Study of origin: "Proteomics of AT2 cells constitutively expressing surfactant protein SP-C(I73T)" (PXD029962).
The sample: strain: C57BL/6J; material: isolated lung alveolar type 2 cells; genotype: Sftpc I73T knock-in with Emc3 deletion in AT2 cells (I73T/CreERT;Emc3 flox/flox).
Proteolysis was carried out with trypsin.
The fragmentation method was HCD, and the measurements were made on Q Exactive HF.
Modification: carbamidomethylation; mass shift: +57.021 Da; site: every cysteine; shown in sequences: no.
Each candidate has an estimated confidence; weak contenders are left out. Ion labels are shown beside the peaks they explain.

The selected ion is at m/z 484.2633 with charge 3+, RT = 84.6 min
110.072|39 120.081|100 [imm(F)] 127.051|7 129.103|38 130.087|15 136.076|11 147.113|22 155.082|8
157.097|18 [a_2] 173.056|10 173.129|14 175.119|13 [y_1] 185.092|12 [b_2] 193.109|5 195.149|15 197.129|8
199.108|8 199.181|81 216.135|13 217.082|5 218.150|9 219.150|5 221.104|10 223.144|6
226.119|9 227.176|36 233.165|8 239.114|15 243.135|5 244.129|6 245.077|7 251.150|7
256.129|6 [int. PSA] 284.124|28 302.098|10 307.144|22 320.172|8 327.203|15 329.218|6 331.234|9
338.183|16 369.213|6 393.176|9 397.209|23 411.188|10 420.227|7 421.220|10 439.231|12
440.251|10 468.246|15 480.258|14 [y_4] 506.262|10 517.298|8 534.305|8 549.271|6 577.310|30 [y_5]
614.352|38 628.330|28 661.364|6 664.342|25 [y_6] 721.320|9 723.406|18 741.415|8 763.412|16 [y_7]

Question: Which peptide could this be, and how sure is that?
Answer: SPFLDKVSPSAFR
Conf.: high
Also possible: none found

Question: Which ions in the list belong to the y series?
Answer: y1, y4, y5, y6 and y7.

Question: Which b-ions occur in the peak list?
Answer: b2.

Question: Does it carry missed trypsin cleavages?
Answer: The missed-cleavage count is 1, with no cut after K6.